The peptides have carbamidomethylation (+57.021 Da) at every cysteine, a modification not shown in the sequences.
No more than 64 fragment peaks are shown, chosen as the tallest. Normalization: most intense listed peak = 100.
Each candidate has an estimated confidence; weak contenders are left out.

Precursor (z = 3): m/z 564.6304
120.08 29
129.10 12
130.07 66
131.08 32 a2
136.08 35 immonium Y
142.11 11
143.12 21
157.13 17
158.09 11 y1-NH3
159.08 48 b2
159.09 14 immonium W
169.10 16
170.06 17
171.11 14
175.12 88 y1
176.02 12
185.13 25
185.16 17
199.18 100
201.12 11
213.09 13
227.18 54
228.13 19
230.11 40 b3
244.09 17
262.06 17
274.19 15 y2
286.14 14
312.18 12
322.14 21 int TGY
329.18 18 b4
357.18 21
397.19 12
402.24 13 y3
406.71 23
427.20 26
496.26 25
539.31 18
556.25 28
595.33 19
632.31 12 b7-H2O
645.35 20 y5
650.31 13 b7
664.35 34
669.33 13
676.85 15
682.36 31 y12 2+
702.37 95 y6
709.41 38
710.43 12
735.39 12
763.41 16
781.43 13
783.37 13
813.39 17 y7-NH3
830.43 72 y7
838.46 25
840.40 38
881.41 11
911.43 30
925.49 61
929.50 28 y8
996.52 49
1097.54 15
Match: SAAVTGYLVQGGWQVR (confidence 90%)
Mods: none; Theoretical neutral mass: 1690.8791 Da; From protein: Metallo-beta-lactamase rhodanese-like domain protein (FRAAL6737, Q0RB28); Species: Frankia alni; Neutral mass: 1690.869 Da; Order taken from the database: S1-A2, T5-Y7, G12-W13
Probably mixed in: LLLAGDLASEGINLHR (3+, m/z 564.66): b2 at 227.18 | y6 at 709.41 | y7 at 838.46 | y8 at 925.49 | y9 at 996.52

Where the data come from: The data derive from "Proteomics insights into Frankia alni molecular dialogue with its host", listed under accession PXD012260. organism=Frankia alni ACN14a. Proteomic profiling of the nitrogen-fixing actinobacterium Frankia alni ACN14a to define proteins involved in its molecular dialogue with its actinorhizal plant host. The sample: strain: ACN14a. Protease for the digest: trypsin. Note that the instrument was Q Exactive.